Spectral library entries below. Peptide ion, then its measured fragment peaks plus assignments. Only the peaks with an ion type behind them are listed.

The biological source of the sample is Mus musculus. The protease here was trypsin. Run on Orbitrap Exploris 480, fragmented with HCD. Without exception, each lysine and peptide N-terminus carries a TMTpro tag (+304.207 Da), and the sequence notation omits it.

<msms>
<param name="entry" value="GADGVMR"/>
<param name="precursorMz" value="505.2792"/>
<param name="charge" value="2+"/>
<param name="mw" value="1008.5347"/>
<MZ>157.110 158.094 175.121 244.095 272.127 289.136 305.217 306.163 343.164 362.240 433.278 445.227 462.254 496.274 548.305 560.255 577.282 605.327 648.320 676.400 704.396</MZ>
<intensity>20 133 571 22 27 224 77 57 30 35 43 38 999 18 230 33 17 322 26 117 179</intensity>
<label>"y1-H2O" "y1-NH3" "y1" "internal ADG" "internal DGV" "y2-NH3" "tag ion" "y2" "internal ADGV" "b1" "b2" "y4-NH3" "y4" "parent-H2O^2" "b3" "y5-NH3" "y5" "b4" "y6" "a5" "b5"</label>
</msms>
Posterior probability: 0.99